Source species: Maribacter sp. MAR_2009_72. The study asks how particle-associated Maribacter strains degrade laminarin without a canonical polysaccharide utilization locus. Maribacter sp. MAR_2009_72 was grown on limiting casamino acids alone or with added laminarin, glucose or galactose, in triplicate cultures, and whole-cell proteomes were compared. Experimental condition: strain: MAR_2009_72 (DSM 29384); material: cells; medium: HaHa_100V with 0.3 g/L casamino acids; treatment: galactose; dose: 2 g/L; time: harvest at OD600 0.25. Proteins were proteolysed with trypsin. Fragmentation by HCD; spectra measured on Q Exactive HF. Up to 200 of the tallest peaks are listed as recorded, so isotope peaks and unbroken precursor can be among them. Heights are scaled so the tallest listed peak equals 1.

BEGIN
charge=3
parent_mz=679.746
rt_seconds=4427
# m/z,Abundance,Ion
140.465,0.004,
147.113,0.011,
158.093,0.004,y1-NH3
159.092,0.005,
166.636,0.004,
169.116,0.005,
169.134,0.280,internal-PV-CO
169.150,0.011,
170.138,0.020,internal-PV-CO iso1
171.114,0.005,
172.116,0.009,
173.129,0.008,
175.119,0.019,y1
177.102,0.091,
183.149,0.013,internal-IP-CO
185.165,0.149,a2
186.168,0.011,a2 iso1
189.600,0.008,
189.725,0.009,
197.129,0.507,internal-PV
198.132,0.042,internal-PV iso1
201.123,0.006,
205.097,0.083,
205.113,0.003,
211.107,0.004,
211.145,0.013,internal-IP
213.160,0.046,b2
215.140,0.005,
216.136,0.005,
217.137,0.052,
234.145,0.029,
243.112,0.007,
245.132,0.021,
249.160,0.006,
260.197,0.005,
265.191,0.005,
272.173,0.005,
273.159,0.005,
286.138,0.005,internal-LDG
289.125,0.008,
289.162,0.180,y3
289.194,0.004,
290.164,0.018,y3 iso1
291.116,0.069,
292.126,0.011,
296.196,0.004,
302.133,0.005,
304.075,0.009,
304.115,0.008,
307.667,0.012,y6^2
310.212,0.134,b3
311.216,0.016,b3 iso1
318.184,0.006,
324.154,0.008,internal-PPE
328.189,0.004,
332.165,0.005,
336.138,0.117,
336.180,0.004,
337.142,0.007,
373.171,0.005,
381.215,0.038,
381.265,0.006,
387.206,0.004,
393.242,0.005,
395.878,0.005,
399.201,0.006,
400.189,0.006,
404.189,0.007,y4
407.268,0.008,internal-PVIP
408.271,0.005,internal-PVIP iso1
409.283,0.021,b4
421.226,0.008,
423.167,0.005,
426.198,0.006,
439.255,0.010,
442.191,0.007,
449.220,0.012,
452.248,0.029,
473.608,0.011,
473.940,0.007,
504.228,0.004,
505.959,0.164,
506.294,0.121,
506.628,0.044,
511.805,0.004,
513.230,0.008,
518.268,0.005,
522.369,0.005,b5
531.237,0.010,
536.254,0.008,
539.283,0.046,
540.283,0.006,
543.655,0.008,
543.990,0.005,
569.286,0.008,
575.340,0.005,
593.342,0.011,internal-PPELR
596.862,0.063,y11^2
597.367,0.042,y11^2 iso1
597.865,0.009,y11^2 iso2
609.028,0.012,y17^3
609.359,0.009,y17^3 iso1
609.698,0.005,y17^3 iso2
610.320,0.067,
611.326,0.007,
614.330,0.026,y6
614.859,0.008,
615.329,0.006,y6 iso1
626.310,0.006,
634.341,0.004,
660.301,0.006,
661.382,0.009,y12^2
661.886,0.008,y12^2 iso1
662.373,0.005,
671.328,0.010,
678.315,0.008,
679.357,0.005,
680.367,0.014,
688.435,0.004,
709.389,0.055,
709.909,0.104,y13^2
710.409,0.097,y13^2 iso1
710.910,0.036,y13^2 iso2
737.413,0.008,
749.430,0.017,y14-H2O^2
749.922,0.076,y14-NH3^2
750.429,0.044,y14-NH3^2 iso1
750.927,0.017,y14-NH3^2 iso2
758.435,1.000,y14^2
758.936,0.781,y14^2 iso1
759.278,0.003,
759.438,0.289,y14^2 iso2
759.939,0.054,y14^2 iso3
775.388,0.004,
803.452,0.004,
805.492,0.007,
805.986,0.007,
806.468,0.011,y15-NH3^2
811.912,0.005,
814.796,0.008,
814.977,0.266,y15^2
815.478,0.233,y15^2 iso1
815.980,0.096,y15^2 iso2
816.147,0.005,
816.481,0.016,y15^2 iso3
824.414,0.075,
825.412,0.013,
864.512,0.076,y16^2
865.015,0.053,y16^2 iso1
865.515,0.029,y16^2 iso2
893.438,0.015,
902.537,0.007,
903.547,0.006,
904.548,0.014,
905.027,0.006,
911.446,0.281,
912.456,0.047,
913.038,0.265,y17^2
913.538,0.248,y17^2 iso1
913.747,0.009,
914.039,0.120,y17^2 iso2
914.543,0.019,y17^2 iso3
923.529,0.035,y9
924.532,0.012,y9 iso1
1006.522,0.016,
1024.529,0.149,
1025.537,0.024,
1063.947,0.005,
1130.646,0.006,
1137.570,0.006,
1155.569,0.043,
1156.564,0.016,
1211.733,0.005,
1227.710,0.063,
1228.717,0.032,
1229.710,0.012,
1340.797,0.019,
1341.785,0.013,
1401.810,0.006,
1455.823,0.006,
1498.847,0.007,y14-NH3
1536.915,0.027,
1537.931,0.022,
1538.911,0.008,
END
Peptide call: VIPVIPPELRPLVPLDGGR (prob. 99%)
Calculated mass: 2036.2146 Da | Intensity explained: 70% | Cleavages seen: 12 of 18 | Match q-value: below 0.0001 | Measured neutral mass: 2036.216 Da